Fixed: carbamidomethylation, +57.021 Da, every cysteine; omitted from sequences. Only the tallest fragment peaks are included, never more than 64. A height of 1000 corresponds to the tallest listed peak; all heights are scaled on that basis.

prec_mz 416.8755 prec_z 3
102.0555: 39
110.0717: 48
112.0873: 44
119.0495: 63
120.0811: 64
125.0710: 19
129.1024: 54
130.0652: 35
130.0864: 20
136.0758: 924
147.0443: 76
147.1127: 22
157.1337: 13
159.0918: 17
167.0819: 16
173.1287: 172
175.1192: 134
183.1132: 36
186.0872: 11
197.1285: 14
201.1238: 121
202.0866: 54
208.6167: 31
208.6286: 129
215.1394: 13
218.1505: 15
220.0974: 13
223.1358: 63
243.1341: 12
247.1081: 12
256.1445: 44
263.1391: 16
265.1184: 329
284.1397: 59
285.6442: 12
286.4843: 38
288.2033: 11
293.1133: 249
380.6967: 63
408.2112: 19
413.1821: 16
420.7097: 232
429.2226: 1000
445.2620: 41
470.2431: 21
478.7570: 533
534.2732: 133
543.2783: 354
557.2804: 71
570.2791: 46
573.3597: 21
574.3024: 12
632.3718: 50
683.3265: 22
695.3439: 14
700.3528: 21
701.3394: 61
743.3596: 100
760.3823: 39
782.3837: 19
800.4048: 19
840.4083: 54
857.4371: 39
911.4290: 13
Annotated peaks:
- imm(E), 102.0555
- imm(R-NH3), 112.0873
- imm(Y), 136.0758
- imm(W), 159.0918
- y_1, 175.1192
- internal VP, 197.1285
- y_3²⁺, 223.1358
- internal PW-CO, 256.1445
- a_2, 265.1184
- internal PW, 284.1397
- y_6³⁺, 286.4843
- b_2, 293.1133
- y_5²⁺, 380.6967
- internal PWE, 413.1821
- y_6-NH3²⁺, 420.7097
- y_6²⁺, 429.2226
- y_3, 445.2620
- y_7-NH3²⁺, 470.2431
- y_7²⁺, 478.7570
- y_8-H2O²⁺, 534.2732
- y_8²⁺, 543.2783
- y_4-NH3, 557.2804
- y_4, 574.3024
- internal PWENR, 683.3265
- y_5-NH3, 743.3596
- y_5, 760.3823
- y_6-NH3, 840.4083
- y_6, 857.4371
Top candidate: YEVPWENRR
Assignment confidence: confident, 99%
Mass error: -0.0 ppm; Precursor neutral mass: 1247.605 Da; Order not shown by the fragments: N7-R8

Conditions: Sample: Homo sapiens. The sample: material: stimulated saliva; extract: LysC and trypsin digest; method: nano-LC C18 reversed phase, Q Exactive HF, top12 DDA HCD. Fragmentation was done with HCD.